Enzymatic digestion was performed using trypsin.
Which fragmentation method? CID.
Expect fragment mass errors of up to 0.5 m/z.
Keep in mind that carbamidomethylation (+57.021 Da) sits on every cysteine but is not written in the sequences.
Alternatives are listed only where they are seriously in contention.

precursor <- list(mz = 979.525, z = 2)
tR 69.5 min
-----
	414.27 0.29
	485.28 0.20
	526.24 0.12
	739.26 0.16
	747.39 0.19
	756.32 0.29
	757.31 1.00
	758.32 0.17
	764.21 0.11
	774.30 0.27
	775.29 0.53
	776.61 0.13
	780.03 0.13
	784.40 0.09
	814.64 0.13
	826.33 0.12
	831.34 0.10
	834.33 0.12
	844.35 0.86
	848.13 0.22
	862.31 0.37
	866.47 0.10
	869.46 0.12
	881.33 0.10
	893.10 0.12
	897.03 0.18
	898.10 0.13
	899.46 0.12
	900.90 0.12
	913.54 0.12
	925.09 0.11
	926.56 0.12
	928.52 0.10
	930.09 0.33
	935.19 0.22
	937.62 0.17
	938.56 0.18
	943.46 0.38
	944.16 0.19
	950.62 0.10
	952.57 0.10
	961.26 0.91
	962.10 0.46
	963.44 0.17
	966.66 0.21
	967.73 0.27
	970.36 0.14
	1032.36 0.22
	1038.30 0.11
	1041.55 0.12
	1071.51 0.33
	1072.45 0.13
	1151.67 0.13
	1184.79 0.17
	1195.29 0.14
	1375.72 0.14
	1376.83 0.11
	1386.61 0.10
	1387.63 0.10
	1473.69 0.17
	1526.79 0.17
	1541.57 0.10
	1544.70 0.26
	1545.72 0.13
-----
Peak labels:
ion	m/z
y4	414.27
y5	485.28
y8	784.40
y9	899.46
y11	1071.51
y14	1386.61
b8	774.30
b15	1473.69
b16	1544.70
b8-H2O	756.32
b8-NH3	757.31
b9-H2O	869.46
b11-H2O	1041.55
b16-H2O	1526.79
b8-NH3 iso1	758.32
y11 iso1	1072.45
y14 iso1	1387.63
b16 iso1	1545.72
Candidates: {"SASNVITTITADDLAAPGLK": "90%"}
Molecular formula: C84H144N22O31
Share of listed intensity explained: 30%
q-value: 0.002
Residues the ladder does not order: S1-I6, T10-A11, D13-A15, P17-K20